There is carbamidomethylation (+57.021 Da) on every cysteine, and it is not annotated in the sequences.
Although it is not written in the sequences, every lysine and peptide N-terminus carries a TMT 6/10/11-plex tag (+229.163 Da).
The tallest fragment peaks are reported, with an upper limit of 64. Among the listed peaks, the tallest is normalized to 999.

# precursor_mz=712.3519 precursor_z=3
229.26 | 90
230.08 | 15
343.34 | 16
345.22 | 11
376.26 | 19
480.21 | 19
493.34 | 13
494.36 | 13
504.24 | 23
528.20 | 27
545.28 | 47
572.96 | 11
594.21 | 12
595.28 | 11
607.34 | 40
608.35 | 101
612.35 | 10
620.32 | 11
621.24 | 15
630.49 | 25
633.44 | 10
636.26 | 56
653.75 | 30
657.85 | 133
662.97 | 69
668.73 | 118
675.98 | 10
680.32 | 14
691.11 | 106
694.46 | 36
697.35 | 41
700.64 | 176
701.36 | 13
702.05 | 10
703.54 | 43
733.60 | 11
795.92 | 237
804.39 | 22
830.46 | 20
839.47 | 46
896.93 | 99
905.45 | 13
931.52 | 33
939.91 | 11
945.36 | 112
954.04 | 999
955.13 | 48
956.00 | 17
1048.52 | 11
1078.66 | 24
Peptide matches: {"HNYYEAAHVIYSDNPL": "99%"}
Modifications: only the fixed ones; Mass error: +0.8 ppm; Cleavages seen: 9 of 15; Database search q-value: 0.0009; Species: Paratrimastix pyriformis; Observed mass: 2134.034 Da
Assigned peaks: 229.26 = y2, 504.24 = b6(2+), 528.20 = y5-NH3, 545.28 = y5, 608.35 = b8(2+), 657.85 = b9(2+), 668.73 = b15(3+), 795.92 = b11(2+), 804.39 = y7-NH3, 830.46 = b12-H2O(2+), 839.47 = b12(2+), 896.93 = b13(2+), 945.36 = b14-H2O(2+), 954.04 = b14(2+), 1078.66 = b7

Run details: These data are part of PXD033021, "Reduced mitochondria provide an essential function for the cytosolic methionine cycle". Material from Paratrimastix pyriformis was analysed. Recorded for this sample: material: cells; tmt channels: differential centrifugation subcellular fractions (LOPIT). Proteins were proteolysed with trypsin. The fragmentation method was CID, and the measurements were made on Orbitrap Fusion. Low-resolution MS/MS; allow 0.5 m/z on fragment masses.